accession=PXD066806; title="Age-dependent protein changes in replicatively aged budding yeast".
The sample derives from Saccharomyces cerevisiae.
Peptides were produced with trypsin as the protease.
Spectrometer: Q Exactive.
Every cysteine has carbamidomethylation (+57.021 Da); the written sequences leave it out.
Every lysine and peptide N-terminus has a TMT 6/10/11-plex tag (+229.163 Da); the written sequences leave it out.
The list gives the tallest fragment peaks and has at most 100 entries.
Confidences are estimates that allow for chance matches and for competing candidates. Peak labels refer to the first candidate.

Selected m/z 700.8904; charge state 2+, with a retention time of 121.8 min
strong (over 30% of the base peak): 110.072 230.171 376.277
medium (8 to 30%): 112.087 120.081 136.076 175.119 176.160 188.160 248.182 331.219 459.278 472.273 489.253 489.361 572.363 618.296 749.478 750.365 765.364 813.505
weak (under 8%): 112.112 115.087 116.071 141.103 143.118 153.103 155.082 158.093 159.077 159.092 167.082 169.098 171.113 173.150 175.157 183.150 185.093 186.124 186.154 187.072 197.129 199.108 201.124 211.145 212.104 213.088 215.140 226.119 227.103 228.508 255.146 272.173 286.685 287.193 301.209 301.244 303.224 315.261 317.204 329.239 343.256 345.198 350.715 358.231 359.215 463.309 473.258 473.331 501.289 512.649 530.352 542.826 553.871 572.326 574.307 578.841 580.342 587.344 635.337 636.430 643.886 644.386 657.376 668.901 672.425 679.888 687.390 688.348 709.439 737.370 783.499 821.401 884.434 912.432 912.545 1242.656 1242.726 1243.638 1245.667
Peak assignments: 376.277 = y1; 489.361 = y2; 636.430 = y3; 783.499 = y4; 912.545 = y5; 317.204 = b1; 489.253 = b3; 618.296 = b4; 765.364 = b5; 912.432 = b6; 737.370 = a5; 884.434 = a6; 120.081 = F immonium; 230.171 = whole tag
Interpretation: SGDEFFLK
Match confidence: high
Formula: C60[13C]8H103N11[15N]2O18; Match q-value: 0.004; From protein: V-type proton ATPase subunit a, vacuolar isoform (VPH1, P32563); Protein's organism: Saccharomyces cerevisiae; Specificity: one end was not made by the enzyme; Order not fixed by the main ion series: G2-D3